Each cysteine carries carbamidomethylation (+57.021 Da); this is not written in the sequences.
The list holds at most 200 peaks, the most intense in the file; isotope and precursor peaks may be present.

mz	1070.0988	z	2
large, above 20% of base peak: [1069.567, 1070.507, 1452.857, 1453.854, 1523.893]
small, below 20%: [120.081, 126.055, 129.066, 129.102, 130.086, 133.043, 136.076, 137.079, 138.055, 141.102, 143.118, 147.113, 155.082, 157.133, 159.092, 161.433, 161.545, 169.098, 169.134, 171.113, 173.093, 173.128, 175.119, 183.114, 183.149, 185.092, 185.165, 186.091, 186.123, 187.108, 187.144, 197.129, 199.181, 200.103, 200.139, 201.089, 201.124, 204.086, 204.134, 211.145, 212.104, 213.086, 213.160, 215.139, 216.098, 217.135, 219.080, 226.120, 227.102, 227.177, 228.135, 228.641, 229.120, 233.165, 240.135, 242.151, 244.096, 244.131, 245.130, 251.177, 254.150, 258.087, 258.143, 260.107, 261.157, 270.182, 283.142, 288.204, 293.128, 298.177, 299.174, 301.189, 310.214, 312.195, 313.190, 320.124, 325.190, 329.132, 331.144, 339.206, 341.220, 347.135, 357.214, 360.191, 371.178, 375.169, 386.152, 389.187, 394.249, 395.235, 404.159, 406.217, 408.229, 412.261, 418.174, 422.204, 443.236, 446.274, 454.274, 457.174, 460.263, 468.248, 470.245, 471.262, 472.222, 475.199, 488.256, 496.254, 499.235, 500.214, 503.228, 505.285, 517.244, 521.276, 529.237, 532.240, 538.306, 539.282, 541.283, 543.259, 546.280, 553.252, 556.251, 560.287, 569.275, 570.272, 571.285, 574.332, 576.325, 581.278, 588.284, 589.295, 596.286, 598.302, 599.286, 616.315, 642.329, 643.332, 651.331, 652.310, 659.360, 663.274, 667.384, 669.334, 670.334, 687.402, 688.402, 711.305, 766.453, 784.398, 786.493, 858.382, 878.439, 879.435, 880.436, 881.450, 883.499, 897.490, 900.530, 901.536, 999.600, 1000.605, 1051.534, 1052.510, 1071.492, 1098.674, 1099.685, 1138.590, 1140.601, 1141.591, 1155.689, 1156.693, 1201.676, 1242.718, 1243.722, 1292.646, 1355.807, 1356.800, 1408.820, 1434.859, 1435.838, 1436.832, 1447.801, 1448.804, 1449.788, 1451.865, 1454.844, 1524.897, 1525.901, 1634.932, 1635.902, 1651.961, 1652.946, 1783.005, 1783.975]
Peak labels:
int(AP-CO)	141.102
int(LG-CO)	143.118
int(AP)	169.098
int(LG)	171.113
int(IS-CO)	173.128
y(1)	175.119
int(IS-H2O)	183.114
int(PI-CO)	183.149
a(2)	185.165
int(TI-CO)	187.144
int(TI-H2O)	197.129
int(QA)	200.103
int(IS)	201.124
int(PI)	211.145
b(2)	213.160
int(TI)	215.139
int(SM)	219.080
int(SGV-H2O)	226.120
int(LQ)	242.151
int(SGV)	244.131
int(MQ)	260.107
b(3)	270.182
y(2)	288.204
int(PIS)	298.177
int(LQG)	299.174
int(VVN)	313.190
int(MQA)	331.144
b(4)-H2O	339.206
int(VLQ)	341.220
b(4)	357.214
int(LGSM)	389.187
int(GSMQ)	404.159
int(SMQA)	418.174
y(4)	446.274
a(5)	460.263
b(5)-H2O	470.245
b(5)	488.256
y(5)	574.332
b(6)-H2O	598.302
b(6)-NH3	599.286
b(6)	616.315
b(7)-H2O	669.334
b(7)-H2O isotope	670.334
b(8)	784.398
y(7)	786.493
y(8)-NH3	883.499
b(9)	897.490
y(8)	900.530
y(8) isotope	901.536
y(9)	999.600
y(9) isotope	1000.605
y(10)	1098.674
y(10) isotope	1099.685
b(12)	1140.601
y(11)	1155.689
y(11) isotope	1156.693
y(12)	1242.718
y(12) isotope	1243.722
y(13)	1355.807
y(13) isotope	1356.800
y(14)-H2O	1434.859
y(14)-NH3	1435.838
y(14)-NH3 isotope	1436.832
y(14)	1452.857
y(14) isotope	1453.854
y(15)	1523.893
y(15) isotope	1524.897
y(15) 2nd isotope	1525.901
y(16)-NH3	1634.932
y(16)	1651.961
y(17)	1783.005
Best match: VLGSMQAPISGVVNVLQGTIR (confidence 99%)
PTMs: none | Molecular formula: C93H163N27O28S | Error: -2.4 ppm | Intensity explained: 56% | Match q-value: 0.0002 | Measured neutral mass: 2138.183 Da

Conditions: enzyme=trypsin. Instrument: Q Exactive HF; fragmentation: HCD.